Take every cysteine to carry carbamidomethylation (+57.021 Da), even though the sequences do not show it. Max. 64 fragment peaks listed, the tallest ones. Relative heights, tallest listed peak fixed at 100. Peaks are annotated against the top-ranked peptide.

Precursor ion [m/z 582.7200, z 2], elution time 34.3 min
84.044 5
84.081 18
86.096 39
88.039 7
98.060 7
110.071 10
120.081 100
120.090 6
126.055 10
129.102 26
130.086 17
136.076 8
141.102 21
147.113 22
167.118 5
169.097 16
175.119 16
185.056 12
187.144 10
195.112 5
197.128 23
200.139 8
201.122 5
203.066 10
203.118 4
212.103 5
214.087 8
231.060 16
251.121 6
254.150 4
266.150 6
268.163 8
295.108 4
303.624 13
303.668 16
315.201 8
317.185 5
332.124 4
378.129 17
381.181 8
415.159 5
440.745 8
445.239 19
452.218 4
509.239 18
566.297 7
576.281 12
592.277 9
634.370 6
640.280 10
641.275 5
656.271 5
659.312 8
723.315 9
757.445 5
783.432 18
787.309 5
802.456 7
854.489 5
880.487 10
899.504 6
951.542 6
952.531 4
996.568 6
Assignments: imm(F) (120.081); y1-18 (129.102); y1 (147.113); y5-64 (445.239); imm(K-17) (84.081); y5 (509.239); y1-17 (130.086); b3 (378.129); b2 (231.060); y6-64 (576.281); a2 (203.066); y6 (640.280); y7-64 (723.315); y3 (381.181); a1 (88.039); y7 (787.309); y4 (452.218)
Putative peptide: DDFM[Oxidation]MGASM[Oxidation]K
Match confidence: 50%
Close rivals: DDFMM[Oxidation]GASM[Oxidation]K (prob. 45%)

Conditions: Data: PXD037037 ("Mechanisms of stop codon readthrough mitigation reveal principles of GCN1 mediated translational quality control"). Organisms in this study: Caenorhabditis elegans and Homo sapiens. Enzymatic digestion was performed using trypsin. The mass spectrometer used was Q Exactive HF, with HCD as the fragmentation method.